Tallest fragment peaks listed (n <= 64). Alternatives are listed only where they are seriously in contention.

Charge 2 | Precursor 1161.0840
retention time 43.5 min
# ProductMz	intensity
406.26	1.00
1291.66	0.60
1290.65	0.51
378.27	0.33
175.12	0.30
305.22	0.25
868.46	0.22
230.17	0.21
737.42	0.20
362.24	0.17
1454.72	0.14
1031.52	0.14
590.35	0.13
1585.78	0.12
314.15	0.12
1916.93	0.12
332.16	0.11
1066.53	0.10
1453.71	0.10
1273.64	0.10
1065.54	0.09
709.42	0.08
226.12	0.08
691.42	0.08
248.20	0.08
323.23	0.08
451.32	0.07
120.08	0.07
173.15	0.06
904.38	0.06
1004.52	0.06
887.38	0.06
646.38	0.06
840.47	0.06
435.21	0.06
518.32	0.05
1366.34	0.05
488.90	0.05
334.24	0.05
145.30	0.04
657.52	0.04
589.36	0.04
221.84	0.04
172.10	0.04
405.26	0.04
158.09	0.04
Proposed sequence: [+304.2071]-TPSFMYPQGTSSSQMVLR - 99%
Chemical formula: C95[13C]7H162N24[15N]2O31S2 | Monoisotopic mass: 2320.1516 Da | Error: +0.8 ppm | Intensity explained: 75% | From protein: Neurofascin (Nfasc, Q810U3) | Position in protein: 243-260 | Protein's organism: Mus musculus | Precursor neutral mass: 2320.153 Da | Residues the ladder does not order: P2-S3, P7-Q8, G9-S13, M15-L17
Ion assignments:
| m/z | ion |
|---|---|
| 175.12 | y1 |
| 518.32 | y4 |
| 646.38 | y5 |
| 1065.54 | y10 |
| 1290.65 | y12 |
| 1453.71 | y13 |
| 406.26 | b1 |
| 590.35 | b3 |
| 737.42 | b4 |
| 868.46 | b5 |
| 1031.52 | b6 |
| 158.09 | y1-NH3 |
| 1273.64 | y12-NH3 |
| 1916.93 | b15-H2O |
| 378.27 | a1 |
| 709.42 | a4 |
| 840.47 | a5 |
| 226.12 | internal-PQ |
| 314.15 | internal-PSF-H2O |
| 332.16 | internal-PSF |
| 120.08 | immonium F |
| 305.22 | intact tag |
| 1291.66 | y12 isotope |
| 1454.72 | y13 isotope |

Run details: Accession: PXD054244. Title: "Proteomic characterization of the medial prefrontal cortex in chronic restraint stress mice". The material is from Mus musculus. Conditions of this sample: material: medial prefrontal cortex. Digestion was done with trypsin. Instrument = Orbitrap Fusion Lumos.